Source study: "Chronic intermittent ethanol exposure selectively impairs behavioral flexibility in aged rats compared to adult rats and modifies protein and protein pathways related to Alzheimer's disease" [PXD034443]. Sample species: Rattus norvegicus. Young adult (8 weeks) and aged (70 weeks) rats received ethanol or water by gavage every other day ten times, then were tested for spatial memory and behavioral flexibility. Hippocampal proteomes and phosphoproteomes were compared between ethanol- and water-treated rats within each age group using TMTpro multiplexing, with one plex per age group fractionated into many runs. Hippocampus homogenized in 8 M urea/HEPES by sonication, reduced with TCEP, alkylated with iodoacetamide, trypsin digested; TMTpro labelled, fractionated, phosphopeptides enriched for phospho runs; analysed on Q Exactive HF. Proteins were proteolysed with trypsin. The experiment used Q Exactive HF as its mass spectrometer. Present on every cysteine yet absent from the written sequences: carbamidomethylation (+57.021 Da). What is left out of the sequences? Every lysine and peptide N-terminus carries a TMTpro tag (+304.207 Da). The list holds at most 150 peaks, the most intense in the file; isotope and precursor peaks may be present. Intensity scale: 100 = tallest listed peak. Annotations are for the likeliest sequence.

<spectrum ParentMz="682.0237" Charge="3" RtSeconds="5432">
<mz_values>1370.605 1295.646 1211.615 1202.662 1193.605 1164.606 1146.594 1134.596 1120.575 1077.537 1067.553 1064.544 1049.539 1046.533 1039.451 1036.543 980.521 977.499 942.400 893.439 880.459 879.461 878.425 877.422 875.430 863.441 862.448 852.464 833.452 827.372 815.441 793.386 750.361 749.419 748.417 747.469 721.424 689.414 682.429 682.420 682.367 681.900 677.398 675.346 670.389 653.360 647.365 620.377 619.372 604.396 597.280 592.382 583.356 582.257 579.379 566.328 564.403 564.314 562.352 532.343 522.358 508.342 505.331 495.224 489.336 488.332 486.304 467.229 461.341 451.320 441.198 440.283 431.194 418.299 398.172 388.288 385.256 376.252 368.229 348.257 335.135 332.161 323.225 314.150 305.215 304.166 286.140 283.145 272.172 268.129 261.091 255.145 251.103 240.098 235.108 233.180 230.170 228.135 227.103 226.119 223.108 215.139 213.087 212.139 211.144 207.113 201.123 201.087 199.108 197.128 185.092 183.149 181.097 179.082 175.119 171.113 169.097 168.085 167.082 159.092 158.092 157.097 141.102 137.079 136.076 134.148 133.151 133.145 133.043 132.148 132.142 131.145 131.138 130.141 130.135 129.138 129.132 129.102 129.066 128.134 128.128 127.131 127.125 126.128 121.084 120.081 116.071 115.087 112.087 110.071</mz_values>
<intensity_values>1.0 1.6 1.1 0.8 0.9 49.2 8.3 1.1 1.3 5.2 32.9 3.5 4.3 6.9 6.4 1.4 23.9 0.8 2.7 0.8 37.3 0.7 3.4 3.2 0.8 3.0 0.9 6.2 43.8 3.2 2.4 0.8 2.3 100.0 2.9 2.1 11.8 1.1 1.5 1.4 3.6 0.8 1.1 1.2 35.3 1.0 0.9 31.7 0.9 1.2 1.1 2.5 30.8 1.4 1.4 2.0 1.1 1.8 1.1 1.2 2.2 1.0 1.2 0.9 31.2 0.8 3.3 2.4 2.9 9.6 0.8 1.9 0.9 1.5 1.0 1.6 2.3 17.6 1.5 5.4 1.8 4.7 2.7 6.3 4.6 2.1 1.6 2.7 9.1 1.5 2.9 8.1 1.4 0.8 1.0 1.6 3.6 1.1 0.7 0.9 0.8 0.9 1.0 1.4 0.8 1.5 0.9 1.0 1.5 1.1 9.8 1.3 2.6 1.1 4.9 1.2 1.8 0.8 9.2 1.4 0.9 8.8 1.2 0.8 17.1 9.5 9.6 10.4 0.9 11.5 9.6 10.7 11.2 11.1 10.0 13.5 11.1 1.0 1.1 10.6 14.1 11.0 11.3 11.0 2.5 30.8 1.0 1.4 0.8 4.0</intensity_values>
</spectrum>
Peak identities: 175.119 is y1, 272.172 is y2, 385.256 is y3, 486.304 is y4, 583.356 is y5, 670.389 is y6, 833.452 is y7, 980.521 is y8, 1067.553 is y9, 1164.606 is y10, 1295.646 is y11, 376.252 is b1, 489.336 is b2, 620.377 is b3, 749.419 is b4, 880.459 is b5, 1064.544 is b7, 1211.615 is b8, 158.092 is y1-NH3, 255.145 is y2-NH3, 368.229 is y3-NH3, 566.328 is y5-NH3, 653.360 is y6-NH3, 815.441 is y7-H2O, 1049.539 is y9-H2O, 1146.594 is y10-H2O, 862.448 is b5-H2O, 1046.533 is b7-H2O, 1193.605 is b8-H2O, 348.257 is a1, 461.341 is a2, 592.382 is a3, 721.424 is a4, 852.464 is a5, 1036.543 is a7, 157.097 is int. PS-CO, 167.082 is int. PS-H2O, 171.113 is int. PT-CO, 181.097 is int. PT-H2O, 183.149 is int. LP-CO, 185.092 is int. PS, 197.128 is int. TL-H2O, 199.108 is int. PT, 207.113 is int. SF-CO, 211.144 is int. LP, 215.139 is int. TL, 223.108 is int. YS-CO, 235.108 is int. SF, 251.103 is int. YS, 261.091 is int. ME, 268.129 is int. SPT-H2O, 286.140 is int. SPT, 314.150 is int. PSF-H2O, 332.161 is int. PSF, 398.172 is int. SFY, 495.224 is int. PSFY, 582.257 is int. PSFYS, 112.087 is imm. R-NH3, 120.081 is imm. F, 136.076 is imm. Y, 305.215 is cleaved tag, 126.128 is tag reporter, 127.125 is tag reporter, 127.131 is tag reporter, 128.128 is tag reporter, 128.134 is tag reporter, 129.132 is tag reporter, 129.138 is tag reporter, 130.135 is tag reporter, 130.141 is tag reporter, 131.138 is tag reporter, 131.145 is tag reporter, 132.142 is tag reporter, 132.148 is tag reporter, 133.145 is tag reporter, 133.151 is tag reporter, 134.148 is tag reporter, 121.084 is imm. F isotope, 137.079 is imm. Y isotope, 168.085 is int. PS-H2O isotope
Sequence: AIMEMPSFYSPTLPR, 0.99
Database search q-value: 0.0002
Species: Rattus norvegicus
Measured neutral mass: 2043.049 Da